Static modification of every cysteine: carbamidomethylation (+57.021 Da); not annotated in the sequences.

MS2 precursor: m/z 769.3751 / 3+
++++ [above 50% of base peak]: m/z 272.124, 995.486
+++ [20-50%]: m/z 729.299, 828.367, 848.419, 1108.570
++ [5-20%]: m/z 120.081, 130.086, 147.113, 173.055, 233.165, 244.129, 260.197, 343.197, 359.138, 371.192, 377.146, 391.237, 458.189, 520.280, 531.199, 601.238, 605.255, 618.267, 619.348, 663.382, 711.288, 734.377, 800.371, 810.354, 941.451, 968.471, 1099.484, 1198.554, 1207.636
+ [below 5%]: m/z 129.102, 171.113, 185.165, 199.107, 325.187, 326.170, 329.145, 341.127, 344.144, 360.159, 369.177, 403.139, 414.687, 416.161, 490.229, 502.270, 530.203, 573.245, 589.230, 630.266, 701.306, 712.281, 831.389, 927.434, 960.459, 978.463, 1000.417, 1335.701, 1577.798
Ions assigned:
147.113,y1
260.197,y2
391.237,y3
520.280,y4
619.348,y5
734.377,y6
848.419,y7
995.486,y8
1108.570,y9
1207.636,y10
1335.701,y11
1577.798,y15
968.471,y18^2+
173.055,b2
272.124,b3
371.192,b4
1099.484,b12
1198.554,b13
129.102,y1-H2O
130.086,y1-NH3
502.270,y4-H2O
831.389,y7-NH3
978.463,y8-NH3
244.129,a3
343.197,a4
171.113,internal PT-CO
199.107,internal PT
329.145,internal NDV
341.127,internal PTC-H2O
344.144,internal DVE
359.138,internal PTC
360.159,internal VEM
377.146,internal FND
416.161,internal PTCG
458.189,internal NDVE
490.229,internal IFND
530.203,internal PTCGGG
120.081,F immonium
Candidates:
#1 GDVVPTCGGGAQVIFNDVEMLK (prob. 99%)
PTMs: only the fixed ones
Elemental formula: C99H160N26O33S2
Calculated mass: 2305.1083 Da
Mass error: -2.1 ppm
Intensity explained: 70%
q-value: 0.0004
Precursor neutral mass: 2305.103 Da
Order taken from the database: G1-D2, P5-C7, G8-A11

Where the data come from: The sample was digested using trypsin. The experiment used Orbitrap Fusion as its mass spectrometer.